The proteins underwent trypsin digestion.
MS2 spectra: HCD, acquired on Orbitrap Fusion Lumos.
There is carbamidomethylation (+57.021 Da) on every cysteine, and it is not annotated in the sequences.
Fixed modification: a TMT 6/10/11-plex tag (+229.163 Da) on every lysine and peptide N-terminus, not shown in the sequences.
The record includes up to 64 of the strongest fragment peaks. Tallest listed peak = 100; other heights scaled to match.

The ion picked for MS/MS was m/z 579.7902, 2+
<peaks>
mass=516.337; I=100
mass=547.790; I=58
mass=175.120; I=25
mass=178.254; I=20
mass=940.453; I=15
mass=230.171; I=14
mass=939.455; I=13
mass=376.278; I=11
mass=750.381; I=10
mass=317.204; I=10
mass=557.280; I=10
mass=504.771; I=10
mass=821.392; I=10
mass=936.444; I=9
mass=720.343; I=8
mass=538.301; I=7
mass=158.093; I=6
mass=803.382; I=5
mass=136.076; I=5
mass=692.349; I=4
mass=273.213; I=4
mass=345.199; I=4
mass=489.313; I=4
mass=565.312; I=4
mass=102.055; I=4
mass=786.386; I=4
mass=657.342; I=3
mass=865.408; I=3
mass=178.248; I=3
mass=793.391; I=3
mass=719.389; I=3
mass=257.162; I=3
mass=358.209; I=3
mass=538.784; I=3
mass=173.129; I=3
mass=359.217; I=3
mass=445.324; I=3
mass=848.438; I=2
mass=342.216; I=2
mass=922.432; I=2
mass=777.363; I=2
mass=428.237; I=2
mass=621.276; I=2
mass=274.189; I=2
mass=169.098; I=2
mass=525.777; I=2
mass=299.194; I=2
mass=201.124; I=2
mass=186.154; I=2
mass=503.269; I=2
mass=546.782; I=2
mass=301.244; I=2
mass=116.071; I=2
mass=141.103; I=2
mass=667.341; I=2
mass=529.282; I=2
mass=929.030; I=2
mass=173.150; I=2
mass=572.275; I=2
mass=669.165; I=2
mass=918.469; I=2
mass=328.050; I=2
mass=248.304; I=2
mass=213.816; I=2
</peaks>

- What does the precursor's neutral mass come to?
  1157.566 Da [(m/z − 1.00728) × 2].

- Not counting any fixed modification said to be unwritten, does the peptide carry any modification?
  Yes. The peptide carries the following: oxidation on M2.

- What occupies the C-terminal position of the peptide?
  Residue: arginine (R).

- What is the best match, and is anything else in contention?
  DM[Oxidation]EYTVR 0.99

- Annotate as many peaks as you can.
  175.120 y(1), 274.189 y(2), 538.301 y(4), 667.341 y(5), 345.199 b(1), 621.276 b(3), 158.093 y(1)-17, 257.162 y(2)-17, 358.209 y(3)-17, 750.381 y(6)-64, 428.237 b(2)-64, 557.280 b(3)-64, 720.343 b(4)-64, 821.392 b(5)-64, 317.204 a(1), 547.790 p-64^2+, 102.055 immonium E, 136.076 immonium Y, 230.171 tag ion

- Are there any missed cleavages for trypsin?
  No missed cleavages.